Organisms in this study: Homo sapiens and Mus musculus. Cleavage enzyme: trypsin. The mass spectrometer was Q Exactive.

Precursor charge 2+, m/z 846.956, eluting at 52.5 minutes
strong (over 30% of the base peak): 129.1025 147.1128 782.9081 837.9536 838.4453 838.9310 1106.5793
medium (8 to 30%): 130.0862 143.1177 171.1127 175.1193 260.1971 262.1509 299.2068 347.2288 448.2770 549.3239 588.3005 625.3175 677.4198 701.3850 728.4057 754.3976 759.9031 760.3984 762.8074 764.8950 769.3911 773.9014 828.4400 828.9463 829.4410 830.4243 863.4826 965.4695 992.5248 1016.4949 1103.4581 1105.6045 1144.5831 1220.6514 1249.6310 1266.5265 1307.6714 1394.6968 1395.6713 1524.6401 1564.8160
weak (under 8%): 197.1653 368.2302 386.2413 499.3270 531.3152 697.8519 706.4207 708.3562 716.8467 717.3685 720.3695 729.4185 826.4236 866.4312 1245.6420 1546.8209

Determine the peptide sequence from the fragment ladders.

The 2+ precursor ion, m/z 846.956, has neutral mass 1691.897 Da.

Reading the y ions from the C-terminus, with water plus a proton (19.018) as the start:
y1 147.1128: +128.0950 = K
y2 260.1971: +113.0843 = L/I
y3 347.2288: +87.0317 = S
y4 448.2770: +101.0482 = T
y5 549.3239: +101.0469 = T
y6 677.4198: +128.0959 = K
y ion 863.4826: +186.0628 = a gap that fits W, or A + D, or E + G (order open)
y ion 992.5248: +129.0422 = E
y ion 1105.6045: +113.0797 = L/I
y ion 1220.6514: +115.0469 = D
y ion 1307.6714: +87.0200 = S
y ion 1394.6968: +87.0254 = S
y ion 1564.8160: +170.1192 = a gap that fits A + V, or G + L/I (order open)
Gap between the last y ion and the whole peptide (MH+): 128.09 = K

b series, read from the N-terminus, starting from a proton (1.007):
b ion 299.2068: +298.1995 = unidentified residues
b ion 386.2413: +87.0345 = S
b ion 588.3005: +202.0592 = a gap that fits A + M, or C + V, or D + S (order open)
b ion 701.3850: +113.0845 = L/I
b ion 830.4243: +129.0393 = E
b ion 1016.4949: +186.0706 = a gap that fits W, or A + D, or E + G (order open)
b ion 1144.5831: +128.0882 = K
b ion 1245.6420: +101.0589 = T

Together the steps give K[170.1192 Da]SSDLE[186.0706 Da]KTTSLK, with each open stretch written as its mass. Mass does not tell L from I, so L stands for either.

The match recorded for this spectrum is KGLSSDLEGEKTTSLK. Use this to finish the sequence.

Gap 170.1192 -> GL (170.106)
Gap 186.0706 -> GE (186.064)
Its calculated mass is 1691.894 Da, and the precursor gives 1691.897.

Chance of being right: 99%
Peak assignments:
* 129.1025 = y1-H2O
* 130.0862 = y1-NH3
* 143.1177 = int(GL-CO)
* 147.1128 = y1
* 171.1127 = int(GL)
* 260.1971 = y2
* 299.2068 = b3
* 347.2288 = y3
* 368.2302 = b4-H2O
* 386.2413 = b4
* 448.2770 = y4
* 531.3152 = y5-H2O
* 549.3239 = y5
* 588.3005 = b6
* 677.4198 = y6
* 697.8519 = y13 2+
* 701.3850 = b7
* 708.3562 = b14-H2O 2+
* 717.3685 = b14 2+
* 754.3976 = y14 2+
* 764.8950 = b15-H2O 2+
* 773.9014 = b15 2+
* 782.9081 = y15 2+
* 830.4243 = b8
* 837.9536 = precursor-H2O 2+
* 838.4453 = precursor-NH3 2+
* 863.4826 = y8
* 992.5248 = y9
* 1016.4949 = b10
* 1105.6045 = y10
* 1144.5831 = b11
* 1220.6514 = y11
* 1245.6420 = b12
* 1307.6714 = y12
* 1394.6968 = y13
* 1564.8160 = y15